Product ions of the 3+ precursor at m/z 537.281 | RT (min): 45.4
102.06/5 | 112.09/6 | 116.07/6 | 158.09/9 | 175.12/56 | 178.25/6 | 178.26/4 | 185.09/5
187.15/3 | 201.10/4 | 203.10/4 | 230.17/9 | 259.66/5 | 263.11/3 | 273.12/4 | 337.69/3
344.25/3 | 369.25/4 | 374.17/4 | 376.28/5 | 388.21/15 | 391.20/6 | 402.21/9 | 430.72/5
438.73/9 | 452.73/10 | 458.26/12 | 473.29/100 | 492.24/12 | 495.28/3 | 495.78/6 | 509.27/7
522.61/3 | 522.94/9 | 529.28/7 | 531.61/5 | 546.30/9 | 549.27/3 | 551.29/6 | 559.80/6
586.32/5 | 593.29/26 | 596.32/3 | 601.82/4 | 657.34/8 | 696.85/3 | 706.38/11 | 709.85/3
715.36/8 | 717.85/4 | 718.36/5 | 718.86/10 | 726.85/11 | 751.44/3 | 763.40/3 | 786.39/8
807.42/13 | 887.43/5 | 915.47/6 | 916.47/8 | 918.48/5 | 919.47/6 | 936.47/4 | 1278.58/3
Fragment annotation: y1 +R 175.12, y3 +TD 391.20, y4 +T 492.24, y5 +T 593.29, y6 +L 706.38, y7 +T 807.42, y8 +E 936.47, b2 +(tmt)-RC(cam) 546.30, b3²⁺ +Q 337.69, b4²⁺ +E 402.21, b5²⁺ +T 452.73, b6²⁺ +L 509.27, b7²⁺ +T 559.80, b10²⁺ +TTD 718.36, y1-NH3 158.09, y2-NH3 273.12, y3-NH3 374.17, b2-NH3 529.28, b3-NH3 657.34, b4-NH3 786.39, b5-NH3 887.43, prec-NH3³⁺ 531.61, int(TT-H2O) 185.09, int(TT) 203.10, immonium E 102.06, immonium R-NH3 112.09, intact tag 230.17
ID: (tmt)-RC(cam)QETLTTTDR
Confidence: confident
Mods: a TMT 6/10/11-plex tag on the N-terminus and carbamidomethylation on C2 | Intensity explained: 46% | Backbone bonds with an ion: 8 of 10 | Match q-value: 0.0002 | Protein's organism: Desulfitobacterium hafniense | Neutral mass: 1608.821 Da

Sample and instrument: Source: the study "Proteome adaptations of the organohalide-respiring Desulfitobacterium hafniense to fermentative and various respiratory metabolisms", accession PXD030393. The sample was obtained from Desulfitobacterium hafniense DCB-2. Recorded for this sample: strain: DCB-2; material: cells; extract: OFF-Gel peptide fraction; fraction: 07. Digestion of the proteins employed trypsin. Instrument: Orbitrap Fusion Lumos; fragmentation: HCD.